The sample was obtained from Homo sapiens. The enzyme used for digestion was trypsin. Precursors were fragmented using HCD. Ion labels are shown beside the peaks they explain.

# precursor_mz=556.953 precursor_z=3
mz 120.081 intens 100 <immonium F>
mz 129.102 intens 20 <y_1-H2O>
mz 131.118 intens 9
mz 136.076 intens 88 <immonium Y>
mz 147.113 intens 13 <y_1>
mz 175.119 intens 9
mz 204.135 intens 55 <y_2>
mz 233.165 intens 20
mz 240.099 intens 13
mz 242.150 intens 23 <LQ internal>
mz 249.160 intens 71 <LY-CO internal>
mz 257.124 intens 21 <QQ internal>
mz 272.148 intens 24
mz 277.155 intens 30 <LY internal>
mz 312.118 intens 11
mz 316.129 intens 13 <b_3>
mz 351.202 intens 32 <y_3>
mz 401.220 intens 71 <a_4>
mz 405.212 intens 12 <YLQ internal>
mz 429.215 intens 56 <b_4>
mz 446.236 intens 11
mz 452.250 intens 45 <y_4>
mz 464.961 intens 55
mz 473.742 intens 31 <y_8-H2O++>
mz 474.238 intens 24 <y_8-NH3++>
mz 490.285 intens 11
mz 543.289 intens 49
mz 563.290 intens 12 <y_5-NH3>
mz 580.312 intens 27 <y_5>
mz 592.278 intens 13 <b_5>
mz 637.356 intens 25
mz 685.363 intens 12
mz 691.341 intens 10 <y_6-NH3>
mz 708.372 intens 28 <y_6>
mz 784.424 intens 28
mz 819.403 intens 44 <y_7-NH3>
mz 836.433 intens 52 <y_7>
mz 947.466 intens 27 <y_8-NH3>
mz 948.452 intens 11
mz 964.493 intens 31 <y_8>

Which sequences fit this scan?
[Gln->pyro-Glu]-QGFLYLQQQQTFGK
Assignment confidence: 0.99